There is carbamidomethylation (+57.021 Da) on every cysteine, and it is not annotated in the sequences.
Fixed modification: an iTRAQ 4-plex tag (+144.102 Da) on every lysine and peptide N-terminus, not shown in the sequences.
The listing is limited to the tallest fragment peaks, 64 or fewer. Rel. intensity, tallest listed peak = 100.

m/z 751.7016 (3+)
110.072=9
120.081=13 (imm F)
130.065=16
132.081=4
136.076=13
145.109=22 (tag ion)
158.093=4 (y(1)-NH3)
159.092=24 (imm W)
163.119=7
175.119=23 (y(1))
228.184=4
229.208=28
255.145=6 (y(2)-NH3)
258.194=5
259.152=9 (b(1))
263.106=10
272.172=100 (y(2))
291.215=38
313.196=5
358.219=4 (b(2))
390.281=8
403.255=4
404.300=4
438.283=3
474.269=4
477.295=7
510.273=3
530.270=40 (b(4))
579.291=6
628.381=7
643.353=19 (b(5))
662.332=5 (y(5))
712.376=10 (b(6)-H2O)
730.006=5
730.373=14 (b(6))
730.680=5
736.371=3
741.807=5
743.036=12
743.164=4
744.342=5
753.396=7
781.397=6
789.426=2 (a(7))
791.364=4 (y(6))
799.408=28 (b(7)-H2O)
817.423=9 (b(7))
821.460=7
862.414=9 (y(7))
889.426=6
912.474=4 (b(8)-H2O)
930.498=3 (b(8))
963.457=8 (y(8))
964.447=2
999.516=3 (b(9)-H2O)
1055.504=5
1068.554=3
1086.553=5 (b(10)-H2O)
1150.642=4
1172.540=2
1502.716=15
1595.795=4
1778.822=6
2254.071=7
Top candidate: NVGDLSSLSSWTAEQFDPR, 99%
Theoretical neutral mass: 2252.0831 Da | Precursor error: -0.1 ppm | Share of listed intensity explained: 55% | Bonds covered: 13 of 18 | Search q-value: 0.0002 | Neutral mass: 2252.083 Da | Order not shown by the fragments: G3-D4, S9-W11, Q15-D17

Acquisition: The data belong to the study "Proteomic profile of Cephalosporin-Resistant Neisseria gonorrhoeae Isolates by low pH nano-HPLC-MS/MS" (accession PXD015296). The biological source of the sample is Neisseria gonorrhoeae. The enzyme used for digestion was trypsin. Mass spectrometer: Q Exactive.